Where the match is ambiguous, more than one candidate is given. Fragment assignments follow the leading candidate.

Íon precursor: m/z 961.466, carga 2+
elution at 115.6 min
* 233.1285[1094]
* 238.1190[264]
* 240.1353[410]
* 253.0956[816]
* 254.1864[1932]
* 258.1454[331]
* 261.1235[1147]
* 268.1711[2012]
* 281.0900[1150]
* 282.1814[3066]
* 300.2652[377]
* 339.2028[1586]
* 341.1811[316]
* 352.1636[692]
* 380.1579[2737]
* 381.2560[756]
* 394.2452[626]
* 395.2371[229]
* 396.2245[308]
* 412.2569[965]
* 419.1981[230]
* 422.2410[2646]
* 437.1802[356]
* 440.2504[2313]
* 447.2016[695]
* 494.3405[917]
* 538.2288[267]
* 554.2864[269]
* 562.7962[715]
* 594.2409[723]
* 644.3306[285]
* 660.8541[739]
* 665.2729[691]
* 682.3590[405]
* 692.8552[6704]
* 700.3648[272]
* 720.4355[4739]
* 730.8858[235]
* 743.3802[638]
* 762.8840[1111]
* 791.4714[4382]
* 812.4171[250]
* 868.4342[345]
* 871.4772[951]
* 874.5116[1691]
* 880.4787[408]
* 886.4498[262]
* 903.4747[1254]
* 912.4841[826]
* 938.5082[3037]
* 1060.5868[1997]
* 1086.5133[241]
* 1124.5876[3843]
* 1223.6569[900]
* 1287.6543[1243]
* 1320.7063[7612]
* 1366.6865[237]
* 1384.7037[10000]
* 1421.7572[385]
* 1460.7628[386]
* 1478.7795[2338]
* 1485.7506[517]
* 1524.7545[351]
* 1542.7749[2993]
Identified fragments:
* 268.1711 = y_2
* 381.2560 = y_3
* 494.3405 = y_4
* 720.4355 = y_6
* 791.4714 = y_7
* 938.5082 = y_8
* 1124.5876 = y_9
* 562.7962 = y_9^2
* 1287.6543 = y_10
* 644.3306 = y_10^2
* 1384.7037 = y_11
* 692.8552 = y_11^2
* 1485.7506 = y_12
* 743.3802 = y_12^2
* 1542.7749 = y_13
* 281.0900 = b_2
* 380.1579 = b_3
* 437.1802 = b_4
* 538.2288 = b_5
* 874.5116 = y_8-64
* 1060.5868 = y_9-64
* 554.2864 = y_9-17^2
* 1223.6569 = y_10-64
* 1320.7063 = y_11-64
* 1366.6865 = y_11-18
* 660.8541 = y_11-64^2
* 1421.7572 = y_12-64
* 1478.7795 = y_13-64
* 1524.7545 = y_13-18
* 762.8840 = y_13-18^2
* 812.4171 = y_14-18^2
* 282.1814 = b_3-98
* 339.2028 = b_4-98
* 440.2504 = b_5-98
* 700.3648 = b_7-98
* 886.4498 = b_8-98
* 253.0956 = a_2
* 352.1636 = a_3
* 912.4841 = p-98^2
* 233.1285 = PY-28 internal
* 240.1353 = VGT-18 internal
* 258.1454 = VGT internal
* 261.1235 = PY internal
* 447.2016 = PYW internal
* 594.2409 = PYWM[Oxidation] internal
* 665.2729 = PYWM[Oxidation]A internal
First choice: S[Phospho]LVGTPYWM[Oxidation]APELISR[Label:13C(6)]
Certainty: near certain
Lower-ranked matches: none
Modified residues: phosphorylation on S1, oxidation on M9 and a heavy SILAC label on R16
Monoisotopic mass: 1920.9152 Da
Intensity explained: 87%
Bond coverage: 12 of 15
Protein match: Serine/threonine-protein kinase PAK 4 (PAK4, O96013)
Residues: 474-489
Neutral mass: 1920.917 Da
Order not fixed by the main ion series: S1-L2, P11-E12, S15-R16

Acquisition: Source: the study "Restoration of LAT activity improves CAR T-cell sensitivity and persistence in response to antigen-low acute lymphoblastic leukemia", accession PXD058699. Sample origin: Homo sapiens. Sample details: strain: Jurkat (CD22BBz CAR clone) co-incubated with NALM6; material: cells; time: 15 min co-incubation; extract: phosphopeptides (TiO2 and Fe-NTA enrichment); fraction: high pH fraction 5. Protease used: trypsin. Fragmentation by HCD; spectra measured on Q Exactive HF-X.